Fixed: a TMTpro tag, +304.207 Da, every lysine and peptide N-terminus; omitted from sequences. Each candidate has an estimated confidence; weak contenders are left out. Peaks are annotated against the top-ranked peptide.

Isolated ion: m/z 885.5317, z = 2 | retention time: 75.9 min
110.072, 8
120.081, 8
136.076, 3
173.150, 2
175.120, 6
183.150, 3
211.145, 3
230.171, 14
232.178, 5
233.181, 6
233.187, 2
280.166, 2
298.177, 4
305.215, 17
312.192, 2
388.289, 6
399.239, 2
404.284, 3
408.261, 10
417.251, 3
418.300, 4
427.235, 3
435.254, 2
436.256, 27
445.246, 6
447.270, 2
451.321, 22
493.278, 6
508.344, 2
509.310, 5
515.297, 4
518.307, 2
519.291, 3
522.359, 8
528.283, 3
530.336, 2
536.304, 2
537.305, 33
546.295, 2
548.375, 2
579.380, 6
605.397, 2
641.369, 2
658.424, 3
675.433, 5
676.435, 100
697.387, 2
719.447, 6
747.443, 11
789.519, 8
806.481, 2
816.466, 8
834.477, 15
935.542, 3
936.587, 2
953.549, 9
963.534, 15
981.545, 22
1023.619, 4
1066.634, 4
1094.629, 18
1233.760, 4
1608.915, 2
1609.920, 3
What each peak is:
y1 451.32
y2 522.36
y3 579.38
y4 676.44
y5 789.52
y6 936.59
y7 1023.62
y9 1233.76
b1 436.26
b2 537.31
b4 747.44
b5 834.48
b6 981.55
b7 1094.63
y4-H2O 658.42
b2-H2O 519.29
b5-H2O 816.47
b6-H2O 963.53
a1 408.26
a2 509.31
a4 719.45
a5 806.48
a6 953.55
a7 1066.63
int. PL-CO 183.15
int. PL 211.15
int. PLS-H2O 280.17
int. PLS 298.18
int. TPL 312.19
int. PLSF 445.25
imm. F 120.08
cleaved tag 305.22
Sequence: MTPLSFIPGAK
Match probability: 99%
Next best: none in contention
Modifications: only the fixed ones
Formula: C70[13C]14H138N14[15N]4O20S
Monoisotopic mass: 1769.0407 Da
Share of listed intensity explained: 77%
Bond coverage: 9 of 10
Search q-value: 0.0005
Protein match: C2 domain-containing protein 5 (C2cd5, Q7TPS5)
Location: 894-904
Organism: Mus musculus
Precursor neutral mass: 1769.049 Da
Order taken from the database: P3-L4

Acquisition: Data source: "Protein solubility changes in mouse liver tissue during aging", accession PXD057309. The material is from Mus musculus. Sample conditions: run type: fraction series; material: liver; fraction: 22. The proteins were cleaved with trypsin. Data were collected with HCD fragmentation on Orbitrap Exploris 480.